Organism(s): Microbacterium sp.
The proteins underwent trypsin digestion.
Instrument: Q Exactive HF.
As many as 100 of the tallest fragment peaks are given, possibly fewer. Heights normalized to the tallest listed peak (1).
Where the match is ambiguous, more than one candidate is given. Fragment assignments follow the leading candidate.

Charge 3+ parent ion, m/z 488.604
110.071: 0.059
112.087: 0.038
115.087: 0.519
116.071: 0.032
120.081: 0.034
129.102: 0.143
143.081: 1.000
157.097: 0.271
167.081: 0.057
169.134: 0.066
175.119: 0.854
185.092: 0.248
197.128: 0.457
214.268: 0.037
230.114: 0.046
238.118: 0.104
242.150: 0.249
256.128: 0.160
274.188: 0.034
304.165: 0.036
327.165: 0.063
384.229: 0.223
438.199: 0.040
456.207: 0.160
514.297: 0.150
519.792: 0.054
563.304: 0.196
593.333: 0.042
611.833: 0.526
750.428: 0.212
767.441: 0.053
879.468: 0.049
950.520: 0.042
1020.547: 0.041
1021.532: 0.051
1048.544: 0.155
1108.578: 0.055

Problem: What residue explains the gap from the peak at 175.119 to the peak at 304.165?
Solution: With a residue mass of 129.043, glutamate (E) matches the gap of 129.046.

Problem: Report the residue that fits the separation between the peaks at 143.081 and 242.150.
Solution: Peak-to-peak difference 99.069; matches valine (V), residue mass 99.068.

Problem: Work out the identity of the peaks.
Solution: 112.087 = imm. R-NH3 | 115.087 = a(2) | 143.081 = b(2) | 157.097 = internal PS-CO | 167.081 = internal PS-H2O | 169.134 = internal VP-CO | 175.119 = y(1) | 185.092 = internal PS | 197.128 = internal VP | 230.114 = internal SAA | 238.118 = internal PSA-H2O | 242.150 = b(3) | 256.128 = internal PSA | 304.165 = y(2) | 327.165 = internal PSAA | 384.229 = y(6)++ | 456.207 = internal PSAAE | 514.297 = y(4) | 519.792 = y(9)++ | 563.304 = y(10)++ | 611.833 = y(11)++ | 750.428 = y(6)-NH3 | 767.441 = y(6) | 879.468 = y(7)-NH3 | 1020.547 = y(9)-H2O | 1021.532 = y(9)-NH3 | 1108.578 = y(10)-NH3

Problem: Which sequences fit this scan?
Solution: AAVPSAAEPRPIER
Certainty: 99%

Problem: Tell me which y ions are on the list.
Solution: y1, y2, y4, y6, y9, y10 and y11.

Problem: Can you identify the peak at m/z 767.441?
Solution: The peak at m/z 767.441 comes from y(6), that is, the last 6 residues (PRPIER), charge 1+.